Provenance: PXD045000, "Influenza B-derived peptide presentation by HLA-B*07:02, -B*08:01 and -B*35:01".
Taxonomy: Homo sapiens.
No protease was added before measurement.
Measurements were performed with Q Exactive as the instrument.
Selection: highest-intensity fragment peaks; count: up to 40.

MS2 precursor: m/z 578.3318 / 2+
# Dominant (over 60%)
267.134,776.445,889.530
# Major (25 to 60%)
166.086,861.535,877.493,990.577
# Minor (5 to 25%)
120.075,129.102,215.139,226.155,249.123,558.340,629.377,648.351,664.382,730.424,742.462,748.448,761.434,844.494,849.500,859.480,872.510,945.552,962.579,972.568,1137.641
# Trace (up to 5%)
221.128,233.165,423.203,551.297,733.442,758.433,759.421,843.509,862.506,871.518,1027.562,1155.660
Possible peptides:
1. KPKGFAFITF [99%]
Chemical formula: C59H86N12O12
Calculated mass: 1154.6488 Da
Precursor error: +0.2 ppm
Bond coverage: 7 of 9
Protein: Probable RNA-binding protein 19 (RBM19, Q9Y4C8)
Location: 441-450
Species: Homo sapiens
Residues the ladder does not order: K3-F5
Fragment matches: y(1) 166.086 | IT internal 215.139 | b(2) 226.155 | y(2)-18 249.123 | y(2) 267.134 | GFAF internal 423.203 | b(5) 558.340 | b(6) 629.377 | PKGFAF internal 648.351 | a(7) 748.448 | b(7)-18 758.433 | b(7)-17 759.421 | b(7) 776.445 | a(8) 861.535 | b(8)-18 871.518 | b(8)-17 872.510 | b(8) 889.530 | a(9) 962.579 | b(9)-18 972.568 | b(9) 990.577 | y(9) 1027.562 | p 1155.660